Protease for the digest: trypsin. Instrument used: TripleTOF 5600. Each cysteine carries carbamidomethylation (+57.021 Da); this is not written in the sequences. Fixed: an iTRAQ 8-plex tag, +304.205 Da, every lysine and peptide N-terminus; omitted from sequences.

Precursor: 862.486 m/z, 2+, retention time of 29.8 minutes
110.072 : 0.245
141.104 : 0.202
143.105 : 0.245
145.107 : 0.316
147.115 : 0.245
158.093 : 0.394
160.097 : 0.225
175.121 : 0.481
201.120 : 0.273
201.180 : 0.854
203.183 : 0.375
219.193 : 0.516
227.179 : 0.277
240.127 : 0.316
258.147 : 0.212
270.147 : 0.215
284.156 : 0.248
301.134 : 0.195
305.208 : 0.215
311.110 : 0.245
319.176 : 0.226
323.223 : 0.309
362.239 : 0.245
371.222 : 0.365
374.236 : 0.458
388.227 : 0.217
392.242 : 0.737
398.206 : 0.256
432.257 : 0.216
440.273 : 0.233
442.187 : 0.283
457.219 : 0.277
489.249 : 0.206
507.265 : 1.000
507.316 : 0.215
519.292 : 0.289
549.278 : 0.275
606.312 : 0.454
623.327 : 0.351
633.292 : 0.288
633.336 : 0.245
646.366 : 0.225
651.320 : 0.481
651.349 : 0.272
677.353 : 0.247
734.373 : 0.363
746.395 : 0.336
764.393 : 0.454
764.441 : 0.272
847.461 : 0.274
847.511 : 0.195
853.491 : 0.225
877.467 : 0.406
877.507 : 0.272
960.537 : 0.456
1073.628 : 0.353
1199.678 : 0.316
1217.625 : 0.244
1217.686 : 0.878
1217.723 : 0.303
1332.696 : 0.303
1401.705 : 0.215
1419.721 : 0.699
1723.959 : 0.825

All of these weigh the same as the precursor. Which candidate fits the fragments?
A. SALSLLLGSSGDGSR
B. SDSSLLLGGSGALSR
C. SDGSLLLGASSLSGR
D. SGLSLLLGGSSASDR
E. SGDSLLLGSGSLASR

Choice C, SDGSLLLGASSLSGR. Ion matches (b and y): 4 for A, 5 for B, 16 for C, 3 for D and 10 for E.

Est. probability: 99%
Annotated peaks:
ion	m/z
b2	507.265
y13	1217.686
b1	392.242
y1	175.121
b4	651.320
y10	960.537
y6	606.312
b5	764.393
y1-NH3	158.093
y8	734.373
y11	1073.628
a4	623.327
b5-H2O	746.395
y13-H2O	1199.678
y14	1332.696
y5	519.292
y9	847.461
b6	877.507
y7	677.353
y3	319.176
y4	432.257